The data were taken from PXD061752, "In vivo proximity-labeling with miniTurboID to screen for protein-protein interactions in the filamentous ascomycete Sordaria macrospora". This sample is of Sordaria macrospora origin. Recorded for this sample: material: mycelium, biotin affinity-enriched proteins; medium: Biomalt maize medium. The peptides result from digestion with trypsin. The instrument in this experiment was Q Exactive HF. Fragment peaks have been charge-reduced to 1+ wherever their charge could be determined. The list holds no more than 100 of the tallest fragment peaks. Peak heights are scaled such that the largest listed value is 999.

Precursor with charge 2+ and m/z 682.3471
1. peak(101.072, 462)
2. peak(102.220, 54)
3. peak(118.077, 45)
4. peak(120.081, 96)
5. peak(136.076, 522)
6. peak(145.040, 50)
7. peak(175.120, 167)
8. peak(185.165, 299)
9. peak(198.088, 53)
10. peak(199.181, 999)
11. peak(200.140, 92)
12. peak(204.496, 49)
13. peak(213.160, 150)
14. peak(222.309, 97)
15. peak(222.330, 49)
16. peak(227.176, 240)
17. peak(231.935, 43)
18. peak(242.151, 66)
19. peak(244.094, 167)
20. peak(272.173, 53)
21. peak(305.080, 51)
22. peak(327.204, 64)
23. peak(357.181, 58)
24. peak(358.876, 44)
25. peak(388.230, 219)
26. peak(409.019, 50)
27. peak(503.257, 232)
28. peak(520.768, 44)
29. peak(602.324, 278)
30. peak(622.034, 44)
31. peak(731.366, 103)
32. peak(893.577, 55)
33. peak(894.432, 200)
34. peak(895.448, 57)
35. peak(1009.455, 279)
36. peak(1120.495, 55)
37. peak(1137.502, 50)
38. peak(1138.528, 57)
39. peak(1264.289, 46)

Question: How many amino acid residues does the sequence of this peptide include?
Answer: It has 11 residues.

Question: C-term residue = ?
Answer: It is arginine (R).

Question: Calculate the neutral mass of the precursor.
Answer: Applying (m/z − 1.00728) × 2 yields 1362.680 Da.

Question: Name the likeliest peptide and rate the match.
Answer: LLQDYEVDVNR (high)

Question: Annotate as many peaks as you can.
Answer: immonium Q 101.072, immonium Y 136.076, y1+ 175.120, a2+ 199.181, b2+ 227.176, internal LQ 242.151, internal QD 244.094, y6-H2O++ 357.181, y3+ 388.230, y4+ 503.257, y5+ 602.324, y6+ 731.366, y7+ 894.432, y8+ 1009.455, y9-NH3+ 1120.495, y9+ 1137.502

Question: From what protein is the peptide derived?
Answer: Pru domain-containing protein (SMACR_05728, A0A8S8ZEJ6), residues 133 to 143.

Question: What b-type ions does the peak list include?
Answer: b2.

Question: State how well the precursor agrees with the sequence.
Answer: That is an error of +1.2 ppm, since the calculated m/z is 682.3462.

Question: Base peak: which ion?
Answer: At m/z 199.181: a2+, corresponding to the first 2 residues (LL), charge 1+, minus CO.